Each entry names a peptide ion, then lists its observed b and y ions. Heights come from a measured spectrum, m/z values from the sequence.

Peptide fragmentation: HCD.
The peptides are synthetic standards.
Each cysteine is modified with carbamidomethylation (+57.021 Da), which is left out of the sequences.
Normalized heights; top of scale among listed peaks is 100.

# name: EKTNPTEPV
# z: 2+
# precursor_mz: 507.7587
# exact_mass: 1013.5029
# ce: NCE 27
#MZ,Rel. Int.,Annotation
118.086,2,y1+
215.139,100,y2+
344.182,2,y3+
449.219,1,b8++
473.235,4,b4+
542.282,6,y5+
671.336,3,b6+
800.378,26,b7+
$$$$

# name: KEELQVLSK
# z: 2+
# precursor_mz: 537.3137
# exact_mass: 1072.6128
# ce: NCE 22
#MZ,Rel. Int.,Annotation
147.113,25,y1+
234.145,62,y2+
258.145,11,b2+
347.229,20,y3+
364.203,3,b6++
387.187,8,b3+
420.745,2,b7++
446.297,11,y4+
464.261,5,b8++
473.266,3,y8++
574.356,12,y5+
628.330,5,b5+
687.440,14,y6+
727.398,12,b6+
816.483,42,y7+
840.483,25,b7+
927.515,17,b8+
945.525,100,y8+
$$$$

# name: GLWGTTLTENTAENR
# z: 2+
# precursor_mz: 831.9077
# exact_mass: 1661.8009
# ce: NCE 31
#MZ,Rel. Int.,Annotation
171.113,3,b2+
175.119,11,y1+
289.162,20,y2+
357.192,6,b3+
414.214,16,b4+
418.204,8,y3+
489.242,12,y4+
515.261,7,b5+
524.257,2,y9++
590.289,10,y5+
616.309,8,b6+
704.332,27,y6+
746.855,3,y13++
833.375,33,y7+
934.422,100,y8+
1047.506,57,y9+
1148.554,61,y10+
1249.602,32,y11+
1306.623,66,y12+
1492.703,6,y13+
$$$$

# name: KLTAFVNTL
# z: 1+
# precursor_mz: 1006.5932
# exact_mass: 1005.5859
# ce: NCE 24
#MZ,Rel. Int.,Annotation
343.234,6,b3+
414.271,13,b4+
561.340,41,b5+
593.329,6,y5+
660.408,100,b6+
765.414,12,y7+
774.451,39,b7+
875.499,68,b8+
878.498,6,y8+
$$$$

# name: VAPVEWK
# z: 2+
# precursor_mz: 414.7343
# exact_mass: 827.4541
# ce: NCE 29
#MZ,Rel. Int.,Annotation
147.113,6,y1+
171.113,24,b2+
329.682,100,y5++
333.192,34,y2+
365.200,1,y6++
462.235,19,y3+
561.303,26,y4+
658.356,53,y5+
729.393,8,y6+
$$$$

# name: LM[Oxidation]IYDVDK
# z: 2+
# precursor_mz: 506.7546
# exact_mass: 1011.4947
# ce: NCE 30
#MZ,Rel. Int.,Annotation
147.113,14,y1+
261.127,47,b2+
262.140,19,y2+
361.208,20,y3+
374.211,7,b3+
450.213,8,y7++
476.235,17,y4+
537.274,1,b4+
639.298,44,y5+
652.301,2,b5+
752.383,100,y6+
899.418,26,y7+
$$$$

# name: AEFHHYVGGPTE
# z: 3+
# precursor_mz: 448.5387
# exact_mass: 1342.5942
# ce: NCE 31
#MZ,Rel. Int.,Annotation
148.060,100,y1+
201.087,14,b2+
249.108,11,y2+
346.161,2,y3+
393.172,14,b6++
430.201,2,y8++
442.706,5,b7++
471.217,15,b8++
485.214,8,b4+
499.728,83,b9++
548.254,5,b10++
622.273,28,b5+
722.336,3,y7+
785.337,22,b6+
884.405,12,b7+
941.426,4,b8+
998.448,35,b9+
$$$$

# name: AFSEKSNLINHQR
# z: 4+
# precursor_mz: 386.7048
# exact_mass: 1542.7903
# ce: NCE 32
#MZ,Rel. Int.,Annotation
175.119,23,y1+
219.113,9,b2+
220.622,11,y3++
277.643,9,y4++
303.178,26,y2+
334.185,6,y5++
370.544,2,y9+++
390.727,5,y6++
440.236,34,y3+
442.569,5,y11+++
447.749,3,y7++
491.265,14,y8++
554.279,100,y4+
619.834,2,y10++
663.350,4,y11++
667.363,30,y5+
780.448,8,y6+
894.490,6,y7+
981.522,12,y8+
$$$$

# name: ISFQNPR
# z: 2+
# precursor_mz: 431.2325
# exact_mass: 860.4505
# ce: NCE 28
#MZ,Rel. Int.,Annotation
201.123,18,b2+
272.172,11,y2+
331.174,6,y5++
374.690,1,y6++
386.215,14,y3+
514.273,27,y4+
661.342,55,y5+
748.374,100,y6+
$$$$

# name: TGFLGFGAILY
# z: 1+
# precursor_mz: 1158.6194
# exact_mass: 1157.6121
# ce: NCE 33
#MZ,Rel. Int.,Annotation
295.165,15,y2+
306.145,61,b3+
419.229,19,b4+
476.250,26,b5+
623.319,26,b6+
680.340,6,b7+
751.377,100,b8+
864.461,45,b9+
977.545,10,b10+
$$$$

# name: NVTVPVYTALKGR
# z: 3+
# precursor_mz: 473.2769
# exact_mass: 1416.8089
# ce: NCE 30
#MZ,Rel. Int.,Annotation
175.119,2,y1+
214.119,13,b2+
232.140,2,y2+
315.166,2,b3+
323.206,2,y6++
360.235,3,y3+
404.737,7,y7++
454.272,4,y8++
473.319,8,y4+
502.798,100,y9++
544.357,7,y5+
552.332,5,y10++
602.856,2,y11++
645.404,13,y6+
808.468,32,y7+
907.536,8,y8+
1004.589,25,y9+
$$$$

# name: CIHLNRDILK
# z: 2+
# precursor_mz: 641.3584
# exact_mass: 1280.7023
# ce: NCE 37
#MZ,Rel. Int.,Annotation
147.113,81,y1+
260.197,36,y2+
274.122,14,b2+
411.181,62,b3+
455.222,100,b7++
504.801,49,y8++
511.764,20,b8++
644.409,16,y5+
758.452,38,y6+
871.536,64,y7+
909.436,71,b7+
1008.595,77,y8+
1022.520,18,b8+
$$$$